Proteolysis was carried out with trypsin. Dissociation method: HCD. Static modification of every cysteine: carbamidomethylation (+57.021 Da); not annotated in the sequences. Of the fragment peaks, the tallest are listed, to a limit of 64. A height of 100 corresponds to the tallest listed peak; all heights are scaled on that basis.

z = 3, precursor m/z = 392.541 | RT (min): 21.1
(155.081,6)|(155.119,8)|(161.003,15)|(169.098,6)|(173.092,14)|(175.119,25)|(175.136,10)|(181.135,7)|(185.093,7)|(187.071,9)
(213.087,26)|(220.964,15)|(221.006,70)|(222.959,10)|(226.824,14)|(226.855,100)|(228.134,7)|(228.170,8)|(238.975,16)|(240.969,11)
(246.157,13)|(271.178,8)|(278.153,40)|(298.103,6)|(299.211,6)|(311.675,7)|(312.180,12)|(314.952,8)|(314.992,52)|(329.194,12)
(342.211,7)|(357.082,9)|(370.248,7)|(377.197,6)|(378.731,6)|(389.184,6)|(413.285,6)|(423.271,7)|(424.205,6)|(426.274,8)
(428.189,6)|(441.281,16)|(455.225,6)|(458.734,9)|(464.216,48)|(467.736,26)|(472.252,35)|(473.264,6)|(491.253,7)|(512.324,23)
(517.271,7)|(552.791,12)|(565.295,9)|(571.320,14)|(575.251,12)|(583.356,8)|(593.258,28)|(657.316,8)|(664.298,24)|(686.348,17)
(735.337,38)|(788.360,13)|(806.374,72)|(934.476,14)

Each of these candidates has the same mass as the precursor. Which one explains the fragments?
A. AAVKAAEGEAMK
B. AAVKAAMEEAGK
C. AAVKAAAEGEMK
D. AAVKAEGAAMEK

Answer: C
A count of matched b and y ions gives 11 for A, 10 for B, 14 for C and 8 for D.

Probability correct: 99%
Peak identities:
mz,ion
278.15,y2+
464.22,y4+
593.26,y5+
664.30,y6+
735.34,y7+
806.37,y8+
934.48,y9+
467.74,y9++
517.27,y10++
552.79,y11++
370.25,b4+
441.28,b5+
512.32,b6+
583.36,b7+
389.18,y3-H2O+
575.25,y5-H2O+
788.36,y8-H2O+
458.73,y9-H2O++
423.27,b5-H2O+
413.29,a5+
271.18,internal KAA